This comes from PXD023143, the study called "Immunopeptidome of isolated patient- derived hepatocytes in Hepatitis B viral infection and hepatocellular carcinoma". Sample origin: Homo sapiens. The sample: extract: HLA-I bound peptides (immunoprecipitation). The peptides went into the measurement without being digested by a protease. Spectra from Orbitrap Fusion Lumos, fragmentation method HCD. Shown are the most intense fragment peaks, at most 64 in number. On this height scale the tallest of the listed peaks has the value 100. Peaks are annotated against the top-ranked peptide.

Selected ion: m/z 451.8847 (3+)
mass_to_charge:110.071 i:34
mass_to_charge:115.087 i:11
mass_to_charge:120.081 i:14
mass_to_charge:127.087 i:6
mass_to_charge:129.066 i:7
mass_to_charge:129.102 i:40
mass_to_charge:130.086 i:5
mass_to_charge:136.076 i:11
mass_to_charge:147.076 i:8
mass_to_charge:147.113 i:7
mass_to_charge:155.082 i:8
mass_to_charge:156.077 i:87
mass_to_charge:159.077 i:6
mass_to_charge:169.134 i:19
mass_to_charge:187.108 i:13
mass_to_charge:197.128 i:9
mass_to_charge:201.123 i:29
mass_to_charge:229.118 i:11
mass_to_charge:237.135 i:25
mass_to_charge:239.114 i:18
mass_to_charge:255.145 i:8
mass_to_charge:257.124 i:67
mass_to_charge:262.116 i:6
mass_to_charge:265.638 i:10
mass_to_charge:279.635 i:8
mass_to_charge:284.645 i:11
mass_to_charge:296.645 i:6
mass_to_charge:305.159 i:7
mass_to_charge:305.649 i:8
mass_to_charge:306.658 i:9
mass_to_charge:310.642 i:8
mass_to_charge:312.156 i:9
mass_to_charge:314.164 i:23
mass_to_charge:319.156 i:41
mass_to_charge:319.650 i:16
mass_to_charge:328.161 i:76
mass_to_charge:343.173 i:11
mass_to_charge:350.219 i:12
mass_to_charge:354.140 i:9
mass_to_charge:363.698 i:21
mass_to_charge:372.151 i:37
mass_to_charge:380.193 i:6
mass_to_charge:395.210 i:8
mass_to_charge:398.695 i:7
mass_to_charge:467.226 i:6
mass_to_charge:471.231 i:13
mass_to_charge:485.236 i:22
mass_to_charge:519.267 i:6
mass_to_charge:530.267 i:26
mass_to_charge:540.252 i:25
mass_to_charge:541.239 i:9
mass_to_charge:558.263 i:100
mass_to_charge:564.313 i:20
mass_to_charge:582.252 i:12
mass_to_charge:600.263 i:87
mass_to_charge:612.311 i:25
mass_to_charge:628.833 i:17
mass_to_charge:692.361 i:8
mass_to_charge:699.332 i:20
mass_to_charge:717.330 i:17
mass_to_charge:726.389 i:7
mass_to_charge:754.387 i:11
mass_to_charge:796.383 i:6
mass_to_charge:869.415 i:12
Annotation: 156.077 y1 +H; 257.124 y2 +T; 129.066 y2(2+); 372.151 y3 +D; 485.236 y4 +I; 600.263 y5 +D; 699.332 y6 +V; 796.383 y7 +P; 398.695 y7(2+); 343.173 b3 +GER; 471.231 b4 +Q; 558.263 b5 +S; 279.635 b5(2+); 328.161 b6(2+) +P; 754.387 b7 +V; 869.415 b8 +D; 239.114 y2-H2O; 354.140 y3-H2O; 467.226 y4-H2O; 582.252 y5-H2O; 540.252 b5-H2O; 541.239 b5-NH3; 319.156 b6-H2O(2+); 319.650 b6-NH3(2+); 159.077 a2; 530.267 a5; 726.389 a7; 169.134 int(PV-CO); 197.128 int(PV); 201.123 int(DI-CO); 229.118 int(DI); 312.156 int(PVD); 110.071 Imm-H
Sequences that fit:
#1 GERQSPVDIDTH 99%
Modifications: none
Elemental formula: C55H88N18O22
Explained intensity: 69%
Bonds covered: 9 of 11
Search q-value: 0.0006
Taxon: Homo sapiens
Residues whose order the peaks leave open: G1-R3